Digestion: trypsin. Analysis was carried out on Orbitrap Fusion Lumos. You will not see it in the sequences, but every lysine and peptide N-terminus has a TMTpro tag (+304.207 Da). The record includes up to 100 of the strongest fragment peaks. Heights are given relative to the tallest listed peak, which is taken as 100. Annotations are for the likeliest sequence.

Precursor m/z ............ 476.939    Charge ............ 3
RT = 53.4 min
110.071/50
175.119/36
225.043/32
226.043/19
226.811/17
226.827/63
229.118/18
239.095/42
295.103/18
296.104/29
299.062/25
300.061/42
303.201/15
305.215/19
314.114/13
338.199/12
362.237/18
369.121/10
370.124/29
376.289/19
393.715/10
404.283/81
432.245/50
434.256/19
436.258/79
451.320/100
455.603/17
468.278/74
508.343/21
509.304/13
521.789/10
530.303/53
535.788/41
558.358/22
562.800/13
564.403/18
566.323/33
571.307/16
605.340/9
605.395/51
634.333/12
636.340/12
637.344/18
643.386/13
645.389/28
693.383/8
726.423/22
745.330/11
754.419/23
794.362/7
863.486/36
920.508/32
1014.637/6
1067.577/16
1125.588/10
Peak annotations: {"y1 +R": 175.12, "y5": 530.30, "y6 +L": 643.39, "y7 +T[Dehydrated]": 726.42, "y8 +H": 863.49, "y8²⁺": 432.25, "y9 +G": 920.51, "y10 +F": 1067.58, "b1 +G": 362.24, "b2 +F": 509.30, "b3 +G": 566.32, "b5²⁺ +HT[Dehydrated]": 393.72, "b8²⁺ +LGN": 535.79, "b9²⁺ +A": 571.31, "b9-NH3²⁺": 562.80, "immonium H": 110.07, "cleaved tag": 305.22}
Call: GFGHT[Dehydrated]LGNALR
Est. probability: 0.90
PTMs: dehydration on T5
Elemental formula: C58[13C]7H102N18[15N]2O16
Intensity explained: 31%
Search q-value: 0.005
Measured neutral mass: 1427.795 Da
Residues whose order the peaks leave open: G7-N8